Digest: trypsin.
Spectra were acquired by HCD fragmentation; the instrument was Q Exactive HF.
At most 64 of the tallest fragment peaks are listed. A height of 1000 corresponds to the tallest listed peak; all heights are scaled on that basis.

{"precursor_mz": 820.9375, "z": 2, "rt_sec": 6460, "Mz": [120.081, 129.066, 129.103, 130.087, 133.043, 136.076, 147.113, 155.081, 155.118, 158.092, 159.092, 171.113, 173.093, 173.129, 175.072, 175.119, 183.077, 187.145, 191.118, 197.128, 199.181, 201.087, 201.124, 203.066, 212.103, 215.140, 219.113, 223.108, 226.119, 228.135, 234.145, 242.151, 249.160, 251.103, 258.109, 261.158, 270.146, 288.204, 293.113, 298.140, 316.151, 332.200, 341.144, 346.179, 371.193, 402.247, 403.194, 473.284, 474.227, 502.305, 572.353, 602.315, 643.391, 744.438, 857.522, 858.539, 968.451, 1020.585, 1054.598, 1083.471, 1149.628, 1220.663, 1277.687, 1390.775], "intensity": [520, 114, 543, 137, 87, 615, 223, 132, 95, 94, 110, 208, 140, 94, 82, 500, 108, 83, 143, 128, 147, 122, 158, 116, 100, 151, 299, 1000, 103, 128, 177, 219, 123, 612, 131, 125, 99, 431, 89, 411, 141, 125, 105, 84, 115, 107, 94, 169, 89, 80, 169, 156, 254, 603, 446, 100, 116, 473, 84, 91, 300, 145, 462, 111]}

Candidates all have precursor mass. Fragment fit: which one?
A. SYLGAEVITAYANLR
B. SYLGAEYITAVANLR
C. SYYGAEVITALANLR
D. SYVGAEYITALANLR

B

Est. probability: 99%
Peak identities: y1 175.119 | y2 288.204 | y3 402.247 | y4 473.284 | y5 572.353 | y6 643.391 | y7 744.438 | y8 857.522 | y9 1020.585 | y10 1149.628 | y11 1220.663 | y12 1277.687 | y13 1390.775 | b2 251.103 | y1-NH3 158.092 | b3-H2O 346.179 | b4-H2O 403.194 | a2 223.108 | internal GA 129.066 | internal TA-H2O 155.081 | internal LG 171.113 | internal TA 173.093 | internal AE-H2O 183.077 | internal IT-CO 187.145 | internal IT-H2O 197.128 | internal AE 201.087 | internal IT 215.140 | internal NL 228.135 | internal LGA 242.151 | internal GAE 258.109 | internal EY 293.113 | internal LGAE 371.193 | imm(Y) 136.076